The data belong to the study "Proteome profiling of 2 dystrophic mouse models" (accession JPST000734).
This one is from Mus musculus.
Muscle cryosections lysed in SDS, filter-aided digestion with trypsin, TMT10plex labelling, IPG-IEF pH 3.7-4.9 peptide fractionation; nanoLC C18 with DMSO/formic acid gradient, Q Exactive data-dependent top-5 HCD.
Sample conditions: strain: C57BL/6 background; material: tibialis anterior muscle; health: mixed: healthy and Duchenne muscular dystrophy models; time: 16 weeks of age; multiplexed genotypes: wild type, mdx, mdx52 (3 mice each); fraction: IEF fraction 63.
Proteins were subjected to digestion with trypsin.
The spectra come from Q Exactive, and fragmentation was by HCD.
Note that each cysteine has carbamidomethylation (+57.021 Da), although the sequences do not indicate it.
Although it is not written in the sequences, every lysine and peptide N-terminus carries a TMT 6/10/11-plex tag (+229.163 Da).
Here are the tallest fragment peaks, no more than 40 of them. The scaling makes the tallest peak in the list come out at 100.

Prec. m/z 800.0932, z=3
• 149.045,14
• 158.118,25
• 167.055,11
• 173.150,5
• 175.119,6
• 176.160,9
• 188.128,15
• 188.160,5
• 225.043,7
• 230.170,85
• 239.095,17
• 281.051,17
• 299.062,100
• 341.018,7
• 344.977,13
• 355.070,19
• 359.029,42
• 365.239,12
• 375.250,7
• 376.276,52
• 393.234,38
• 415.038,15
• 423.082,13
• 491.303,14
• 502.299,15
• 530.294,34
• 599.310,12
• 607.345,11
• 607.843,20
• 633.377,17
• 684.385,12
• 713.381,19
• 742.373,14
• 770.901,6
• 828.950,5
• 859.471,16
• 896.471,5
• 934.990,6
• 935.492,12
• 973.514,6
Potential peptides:
1) YHPDKNPDNPEAADK (very strong, 99%)
Mass error: +1.9 ppm; Intensity explained: 49%; Backbone bonds with an ion: 9 of 14; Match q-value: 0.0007; From protein: DnaJ homolog subfamily C member 5 (Dnajc5, P60904); Taxon: Mus musculus; Stretches of unproven order: P3-D4, K5-N6, P7-D8, P10-E11
Ions assigned:
ion	m/z
whole tag	230.170
a1	365.239
y1	376.276
b1	393.234
y2	491.303
a2	502.299
b2	530.294
b6²⁺	607.345
y4	633.377
PDKN internal	684.385
b8²⁺	713.381
b4	742.373
y11²⁺	828.950
y6	859.471
PDKNPD internal	896.471
y13²⁺	934.990
y13²⁺ 13C	935.492
y7	973.514